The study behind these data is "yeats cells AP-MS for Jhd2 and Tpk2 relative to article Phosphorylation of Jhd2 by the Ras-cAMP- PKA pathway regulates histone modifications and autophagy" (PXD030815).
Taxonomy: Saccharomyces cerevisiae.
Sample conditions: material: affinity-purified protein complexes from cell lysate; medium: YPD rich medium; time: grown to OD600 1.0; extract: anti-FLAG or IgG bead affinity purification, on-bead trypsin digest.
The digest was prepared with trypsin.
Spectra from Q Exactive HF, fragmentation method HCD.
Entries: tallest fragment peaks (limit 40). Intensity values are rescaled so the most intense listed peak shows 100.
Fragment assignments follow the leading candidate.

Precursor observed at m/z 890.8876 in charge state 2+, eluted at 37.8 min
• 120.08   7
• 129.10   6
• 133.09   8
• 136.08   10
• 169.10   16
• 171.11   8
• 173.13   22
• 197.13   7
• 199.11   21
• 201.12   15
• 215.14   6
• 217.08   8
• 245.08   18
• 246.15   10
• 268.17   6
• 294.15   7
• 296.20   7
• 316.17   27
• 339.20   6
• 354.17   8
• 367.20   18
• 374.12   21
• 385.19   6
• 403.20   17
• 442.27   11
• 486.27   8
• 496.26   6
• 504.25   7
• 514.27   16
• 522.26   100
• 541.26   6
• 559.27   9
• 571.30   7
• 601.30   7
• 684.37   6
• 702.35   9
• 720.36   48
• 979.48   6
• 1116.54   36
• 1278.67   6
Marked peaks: y10 at 1116.54; b2 +DE at 245.08; b3 +E at 374.12; a2 at 217.08; Y immonium at 136.08
Peptide call: DEEYQPAGDELVEMR 60%